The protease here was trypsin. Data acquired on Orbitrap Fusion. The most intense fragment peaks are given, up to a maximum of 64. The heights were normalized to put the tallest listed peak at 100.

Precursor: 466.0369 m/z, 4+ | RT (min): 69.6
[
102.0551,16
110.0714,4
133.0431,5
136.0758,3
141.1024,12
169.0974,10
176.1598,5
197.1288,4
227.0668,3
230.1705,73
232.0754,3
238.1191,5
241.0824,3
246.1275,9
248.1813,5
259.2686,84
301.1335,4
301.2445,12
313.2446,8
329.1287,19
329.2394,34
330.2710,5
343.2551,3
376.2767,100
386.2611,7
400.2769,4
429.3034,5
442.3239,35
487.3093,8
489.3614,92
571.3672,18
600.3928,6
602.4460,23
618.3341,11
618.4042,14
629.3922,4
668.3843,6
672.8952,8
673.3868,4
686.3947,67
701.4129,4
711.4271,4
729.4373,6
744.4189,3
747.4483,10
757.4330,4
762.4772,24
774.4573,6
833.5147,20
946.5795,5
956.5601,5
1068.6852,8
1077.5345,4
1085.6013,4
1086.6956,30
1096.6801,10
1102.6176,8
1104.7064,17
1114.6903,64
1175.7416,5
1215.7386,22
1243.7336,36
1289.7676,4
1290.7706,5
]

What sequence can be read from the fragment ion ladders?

Precursor: m/z 466.0369; charge: 4+; neutral mass: 1860.118 Da.

From a start of water plus a proton (19.018), the y ions read from the C-terminal end:
y1 376.2767: +357.2589 = K(+229.16)
y2 489.3614: +113.0847 = L/I
y3 618.4042: +129.0428 = E
y4 747.4483: +129.0441 = E
y5 1104.7064: +357.2581 = K(+229.16)
y6 1175.7416: +71.0352 = A
y7 1290.7706: +115.0290 = D
Last y ion to MH+: 570.36 = a gap, left open

Series: b; read from: N-terminus; start: a proton (1.007):
b1 329.2394: +328.2321 = V with the terminal +229.16
b2 442.3239: +113.0845 = L/I
b3 571.3672: +129.0433 = E
b4 686.3947: +115.0275 = D
b5 757.4330: +71.0383 = A
b6 1114.6903: +357.2573 = K(+229.16)
b7 1243.7336: +129.0433 = E
The gap from the last b ion to the whole peptide (MH+, less water) is 599.38, which corresponds to a gap, left open

Sequence matched: [+229.1629]-VIEDAK[+229.1629]EEIK[+229.1629] (theoretical mass 1860.118 Da). The mass differences alone cannot distinguish L from I.

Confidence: 99%
Assigned peaks: 102.06 Imm-E; 230.17 cleaved tag; 301.24 a1+; 329.24 b1+; 376.28 y1+; 429.30 int. AK[+229.1629]; 442.32 b2+; 487.31 int. K[+229.1629]E; 489.36 y2+; 571.37 b3+; 600.39 y3-H2O+; 618.40 y3+; 668.38 b4-H2O+; 686.39 b4+; 729.44 y4-H2O+; 747.45 y4+; 757.43 b5+; 1086.70 y5-H2O+; 1096.68 b6-H2O+; 1104.71 y5+; 1114.69 b6+; 1175.74 y6+; 1215.74 a7+; 1243.73 b7+; 1290.77 y7+